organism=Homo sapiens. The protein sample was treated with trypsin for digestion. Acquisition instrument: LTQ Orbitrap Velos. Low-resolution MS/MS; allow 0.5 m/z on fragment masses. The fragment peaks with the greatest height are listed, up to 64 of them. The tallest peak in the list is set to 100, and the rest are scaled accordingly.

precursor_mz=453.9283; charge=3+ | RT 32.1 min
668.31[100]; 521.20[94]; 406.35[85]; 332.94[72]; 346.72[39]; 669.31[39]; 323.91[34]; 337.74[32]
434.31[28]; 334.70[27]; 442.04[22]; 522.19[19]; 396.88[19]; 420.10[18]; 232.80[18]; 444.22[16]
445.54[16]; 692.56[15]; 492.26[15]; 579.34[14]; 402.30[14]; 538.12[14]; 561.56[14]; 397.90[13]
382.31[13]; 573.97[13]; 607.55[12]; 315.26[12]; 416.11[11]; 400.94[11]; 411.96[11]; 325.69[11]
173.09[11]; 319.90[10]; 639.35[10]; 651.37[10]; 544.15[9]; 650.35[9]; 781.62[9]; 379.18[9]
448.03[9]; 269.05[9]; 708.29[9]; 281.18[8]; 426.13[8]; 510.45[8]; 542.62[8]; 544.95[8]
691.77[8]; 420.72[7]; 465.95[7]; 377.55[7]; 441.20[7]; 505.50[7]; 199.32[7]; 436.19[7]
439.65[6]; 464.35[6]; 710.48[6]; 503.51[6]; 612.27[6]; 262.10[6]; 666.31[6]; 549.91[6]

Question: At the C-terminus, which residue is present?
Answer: K = lysine.

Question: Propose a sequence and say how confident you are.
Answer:
* HKIISIFSGTEK 99%

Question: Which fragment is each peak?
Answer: 334.70 -> y6(2+), 337.74 -> b6-H2O(2+), 346.72 -> b6(2+), 379.18 -> b3, 420.72 -> b7(2+), 434.31 -> y4, 448.03 -> precursor-H2O(3+), 492.26 -> b4 or b9(2+), 521.20 -> y5, 522.19 -> y5+i, 579.34 -> b5, 607.55 -> b11(2+), 668.31 -> y6, 669.31 -> y6+i

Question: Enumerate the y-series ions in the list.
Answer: y4, y5 and y6.

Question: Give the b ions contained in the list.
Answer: b3, b5, b6, b7 and b11.